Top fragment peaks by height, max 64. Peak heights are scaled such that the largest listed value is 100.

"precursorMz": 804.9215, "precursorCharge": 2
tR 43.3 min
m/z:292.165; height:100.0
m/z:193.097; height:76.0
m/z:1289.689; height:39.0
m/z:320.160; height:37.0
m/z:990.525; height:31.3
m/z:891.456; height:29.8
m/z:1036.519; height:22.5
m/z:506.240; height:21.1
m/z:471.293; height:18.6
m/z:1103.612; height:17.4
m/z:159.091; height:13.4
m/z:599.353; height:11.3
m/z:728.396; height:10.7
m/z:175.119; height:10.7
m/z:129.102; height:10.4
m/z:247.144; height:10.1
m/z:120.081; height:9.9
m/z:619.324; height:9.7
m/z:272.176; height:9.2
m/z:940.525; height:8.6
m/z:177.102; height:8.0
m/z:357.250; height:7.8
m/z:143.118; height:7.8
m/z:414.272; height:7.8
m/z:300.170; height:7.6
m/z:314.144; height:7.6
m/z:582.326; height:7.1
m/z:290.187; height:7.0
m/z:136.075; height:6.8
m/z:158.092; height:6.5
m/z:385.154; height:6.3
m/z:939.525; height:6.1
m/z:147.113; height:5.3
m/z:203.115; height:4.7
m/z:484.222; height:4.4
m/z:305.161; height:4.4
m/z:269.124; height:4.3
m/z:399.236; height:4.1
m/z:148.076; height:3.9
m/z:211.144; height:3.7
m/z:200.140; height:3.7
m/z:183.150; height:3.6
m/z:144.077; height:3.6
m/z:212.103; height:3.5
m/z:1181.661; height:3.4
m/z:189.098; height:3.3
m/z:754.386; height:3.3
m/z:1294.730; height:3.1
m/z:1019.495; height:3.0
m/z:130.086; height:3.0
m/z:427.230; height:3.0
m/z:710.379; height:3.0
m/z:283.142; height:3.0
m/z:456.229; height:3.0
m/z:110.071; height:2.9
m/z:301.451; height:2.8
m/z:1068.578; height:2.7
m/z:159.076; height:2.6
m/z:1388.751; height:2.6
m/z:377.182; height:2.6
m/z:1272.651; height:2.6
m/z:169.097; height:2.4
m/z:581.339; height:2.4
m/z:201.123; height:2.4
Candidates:
#1 (cam)-YVWLVYEQGGPLK, 80%
Precursor neutral mass: 1607.828 Da
Matched peaks:
292.165,a(2)+
193.097,a(1)+
1289.689,y(11)+
320.160,b(2)+
990.525,y(9)+
891.456,y(8)+
506.240,b(3)+
471.293,y(5)+
1103.612,y(10)+
159.091,immonium W
599.353,y(6)+
728.396,y(7)+
129.102,y(1)-H2O+
619.324,b(4)+
272.176,internal WL-CO
357.250,y(3)+
414.272,y(4)+
300.170,internal WL
582.326,y(6)-NH3+
136.075,immonium Y
147.113,y(1)+
399.236,internal VWL
211.144,internal PL
183.150,internal PL-CO
212.103,internal GGP
130.086,y(1)-NH3+
710.379,y(7)-H2O+
1388.751,y(12)+
1272.651,y(11)-NH3+

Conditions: Source species: Equus caballus. Sample conditions: material: embryo (conceptus). The protease used was trypsin. Peptides were fragmented with HCD and the spectra were recorded on Q Exactive HF.